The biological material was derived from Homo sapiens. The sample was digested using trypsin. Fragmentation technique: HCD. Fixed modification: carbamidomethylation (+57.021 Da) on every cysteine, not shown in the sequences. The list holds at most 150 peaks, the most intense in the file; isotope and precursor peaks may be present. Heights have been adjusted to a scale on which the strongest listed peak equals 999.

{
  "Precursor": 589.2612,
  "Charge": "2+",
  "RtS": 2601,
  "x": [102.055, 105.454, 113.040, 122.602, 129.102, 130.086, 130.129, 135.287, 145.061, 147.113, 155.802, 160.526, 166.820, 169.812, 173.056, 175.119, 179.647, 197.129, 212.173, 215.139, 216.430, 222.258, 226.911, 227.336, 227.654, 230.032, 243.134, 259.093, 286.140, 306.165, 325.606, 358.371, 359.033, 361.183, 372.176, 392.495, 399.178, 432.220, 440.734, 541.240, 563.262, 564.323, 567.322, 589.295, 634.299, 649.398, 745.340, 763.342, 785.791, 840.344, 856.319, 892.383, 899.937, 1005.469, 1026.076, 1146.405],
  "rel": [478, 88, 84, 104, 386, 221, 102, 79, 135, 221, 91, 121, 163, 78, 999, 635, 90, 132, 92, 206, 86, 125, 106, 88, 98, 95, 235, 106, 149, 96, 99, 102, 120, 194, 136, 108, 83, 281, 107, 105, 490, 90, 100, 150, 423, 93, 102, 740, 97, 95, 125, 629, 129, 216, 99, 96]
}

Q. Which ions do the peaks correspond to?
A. 173.06 = b1; 763.34 = y7; 175.12 = y1; 892.38 = y8; 563.26 = y5; 102.06 = immonium E; 634.30 = y6; 432.22 = y4; 243.13 = int(LE); 1005.47 = y9; 215.14 = int(LE-CO); 361.18 = y3; 286.14 = b2; 372.18 = int(LEE); 145.06 = a1; 259.09 = int(EE)

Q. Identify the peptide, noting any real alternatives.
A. [Carbamyl]-ELEEAMAGER
Estimated confidence: very strong

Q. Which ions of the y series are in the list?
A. y1, y3, y4, y5, y6, y7, y8 and y9.

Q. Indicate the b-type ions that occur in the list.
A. b1 and b2.

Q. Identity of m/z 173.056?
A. The identity of the m/z 173.056 peak is b1: the first residue (E), charge 1+.

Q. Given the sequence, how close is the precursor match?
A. By calculation the m/z is 589.2613, which means an error of -0.2 ppm.